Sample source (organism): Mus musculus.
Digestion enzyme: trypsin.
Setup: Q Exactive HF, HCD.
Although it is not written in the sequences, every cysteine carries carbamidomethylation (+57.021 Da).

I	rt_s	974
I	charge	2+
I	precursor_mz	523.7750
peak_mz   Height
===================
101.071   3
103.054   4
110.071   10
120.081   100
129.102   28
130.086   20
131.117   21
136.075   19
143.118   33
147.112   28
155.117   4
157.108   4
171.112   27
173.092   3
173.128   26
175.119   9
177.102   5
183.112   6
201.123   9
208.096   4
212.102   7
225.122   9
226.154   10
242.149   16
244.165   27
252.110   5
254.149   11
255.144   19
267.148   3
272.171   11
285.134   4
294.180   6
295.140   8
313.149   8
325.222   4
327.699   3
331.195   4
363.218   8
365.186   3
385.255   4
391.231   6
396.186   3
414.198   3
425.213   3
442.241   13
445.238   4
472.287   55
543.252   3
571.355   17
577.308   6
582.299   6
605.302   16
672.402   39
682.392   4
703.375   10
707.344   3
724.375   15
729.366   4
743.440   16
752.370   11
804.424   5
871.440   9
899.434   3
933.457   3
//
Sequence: LGFFHNSPK (prob. 99%)
Error: +0.9 ppm | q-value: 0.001 | Source protein: NACHT, LRR and PYD domains-containing protein 3 (Nlrp3, Q8R4B8) | Measured neutral mass: 1045.535 Da | Stretches of unproven order: none
Ion assignments:
110.071: Imm-H
120.081: Imm-F
129.102: y1-H2O
130.086: y1-NH3
143.118: a2
147.112: y1
171.112: b2
226.154: y2-H2O
244.165: y2
331.195: y3
365.186: y6 2+
445.238: y4
582.299: y5
729.366: y6
933.457: y8